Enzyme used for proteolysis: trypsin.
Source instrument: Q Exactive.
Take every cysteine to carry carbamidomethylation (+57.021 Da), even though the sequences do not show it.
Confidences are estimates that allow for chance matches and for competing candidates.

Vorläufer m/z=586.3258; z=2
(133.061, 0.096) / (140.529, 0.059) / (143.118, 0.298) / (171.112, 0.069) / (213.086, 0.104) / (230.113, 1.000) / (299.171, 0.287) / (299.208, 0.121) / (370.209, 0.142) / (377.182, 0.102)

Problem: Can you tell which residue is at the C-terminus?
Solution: Asparagine, symbol N.

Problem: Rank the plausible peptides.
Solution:
1) GLQAVGVGIFPN - secure

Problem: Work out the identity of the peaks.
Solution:
- y1, 133.061
- a2, 143.118
- b2, 171.112
- y2-17, 213.086
- y2, 230.113
- b3, 299.171
- b4, 370.209
- y3, 377.182

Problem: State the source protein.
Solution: Histone-lysine N-methyltransferase Smyd1 (Smyd1, P97443), residues 189 to 200.

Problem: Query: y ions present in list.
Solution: y1, y2 and y3.

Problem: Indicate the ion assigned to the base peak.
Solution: The ion observed at m/z 230.113 is y2. It represents the last 2 residues (PN), charge 1+.